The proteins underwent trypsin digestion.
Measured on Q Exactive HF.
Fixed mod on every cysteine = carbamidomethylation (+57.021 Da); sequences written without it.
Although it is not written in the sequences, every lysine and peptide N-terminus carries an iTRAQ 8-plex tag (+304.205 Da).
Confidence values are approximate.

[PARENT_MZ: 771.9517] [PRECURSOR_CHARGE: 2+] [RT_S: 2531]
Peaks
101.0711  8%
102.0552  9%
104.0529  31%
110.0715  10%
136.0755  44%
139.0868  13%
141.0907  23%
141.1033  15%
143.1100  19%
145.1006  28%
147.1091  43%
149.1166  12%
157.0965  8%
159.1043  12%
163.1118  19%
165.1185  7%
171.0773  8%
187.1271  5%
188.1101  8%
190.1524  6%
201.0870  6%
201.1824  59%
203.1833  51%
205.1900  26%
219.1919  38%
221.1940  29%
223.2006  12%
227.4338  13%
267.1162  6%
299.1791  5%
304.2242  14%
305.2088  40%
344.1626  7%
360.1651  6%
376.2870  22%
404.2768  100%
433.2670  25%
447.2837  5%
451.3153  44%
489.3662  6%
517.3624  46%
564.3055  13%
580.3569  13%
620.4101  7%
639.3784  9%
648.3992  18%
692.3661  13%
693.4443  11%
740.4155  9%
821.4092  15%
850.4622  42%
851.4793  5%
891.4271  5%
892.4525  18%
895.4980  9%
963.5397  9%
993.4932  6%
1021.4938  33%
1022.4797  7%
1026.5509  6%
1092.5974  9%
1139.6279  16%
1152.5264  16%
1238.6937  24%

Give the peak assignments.
451.3153 [y1+ +K]; 580.3569 [y2+ +E]; 693.4443 [y3+ +I]; 895.4980 [y5+ +SD]; 1026.5509 [y6+ +M]; 1139.6279 [y7+ +L]; 404.2768 [b1+ +V]; 517.3624 [b2+ +L]; 648.3992 [b3+ +M]; 850.4622 [b5+ +SD]; 963.5397 [b6+ +I]; 1092.5974 [b7+ +E]; 376.2870 [a1+]; 489.3662 [a2+]; 620.4101 [a3+]; 102.0552 [imm E]; 104.0529 [imm M]; 305.2088 [intact tag]

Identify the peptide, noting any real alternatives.
VLMSDIEK - confident

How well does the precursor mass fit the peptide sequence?
Taking 771.9547 as the calculated m/z, the error equals -3.9 ppm.

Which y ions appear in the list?
y1, y2, y3, y5, y6 and y7.

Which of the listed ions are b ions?
b1, b2, b3, b5, b6 and b7.